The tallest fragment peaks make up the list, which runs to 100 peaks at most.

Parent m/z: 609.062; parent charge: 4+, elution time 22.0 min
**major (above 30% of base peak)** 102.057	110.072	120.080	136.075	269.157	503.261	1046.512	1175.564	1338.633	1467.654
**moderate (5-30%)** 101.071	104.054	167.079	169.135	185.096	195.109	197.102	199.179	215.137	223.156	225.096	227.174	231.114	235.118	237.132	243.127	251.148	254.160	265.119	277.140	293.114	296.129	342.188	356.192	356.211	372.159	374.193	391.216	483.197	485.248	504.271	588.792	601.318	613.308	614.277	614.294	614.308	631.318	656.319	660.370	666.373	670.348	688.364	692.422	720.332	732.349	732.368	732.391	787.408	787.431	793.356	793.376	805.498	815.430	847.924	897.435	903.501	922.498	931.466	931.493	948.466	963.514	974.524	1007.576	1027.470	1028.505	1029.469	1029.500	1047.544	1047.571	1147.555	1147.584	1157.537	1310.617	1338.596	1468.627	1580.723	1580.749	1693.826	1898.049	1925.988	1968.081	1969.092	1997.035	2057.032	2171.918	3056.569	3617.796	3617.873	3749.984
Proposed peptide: PRHARSPEDEYELLMPHRIS - 90%
Calculated monoisotopic mass: 2432.2019 Da
Share of listed intensity explained: 39%
Bonds covered: 9 of 19
Source protein: Germinal center-associated signaling and motility protein (GCSAM, Q8N6F7)
Residues: 138-157
Fragment matches: b9 = 1046.512; b10 = 1175.564; immonium H = 110.072; immonium Y = 136.075; b12 = 1467.654; immonium E = 102.057; b11 = 1338.633; b2 = 254.160; b9-NH3 = 1029.500; b13 = 1580.749; a11 = 1310.617; b3-NH3 = 374.193; immonium M = 104.054; a10 = 1147.555; b8 = 931.493; b2-NH3 = 237.132; b6-NH3 = 688.364; b14 = 1693.826; b10-H2O = 1157.537; int. LMP = 342.188; b3 = 391.216; b9-H2O = 1028.505; b5-NH3 = 601.318; a8 = 903.501

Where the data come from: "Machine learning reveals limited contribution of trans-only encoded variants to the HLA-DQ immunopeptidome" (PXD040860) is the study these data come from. This one is from Homo sapiens. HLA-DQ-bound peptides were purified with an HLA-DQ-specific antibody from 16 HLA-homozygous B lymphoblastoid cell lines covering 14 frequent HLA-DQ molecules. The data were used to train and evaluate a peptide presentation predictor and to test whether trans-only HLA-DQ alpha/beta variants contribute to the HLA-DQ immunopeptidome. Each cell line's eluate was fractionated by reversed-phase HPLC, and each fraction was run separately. Experimental condition: run type: fraction series; strain: IHW09004; material: HLA-homozygous B lymphoblastoid cells; medium: RPMI with 15% fetal bovine serum and sodium pyruvate; extract: HLA-DQ-bound peptides (SPVL3 antibody affinity eluate); fraction: RP-HPLC fraction 24. There was no protease digestion in this experiment. What were the spectra measured on? TripleTOF 5600.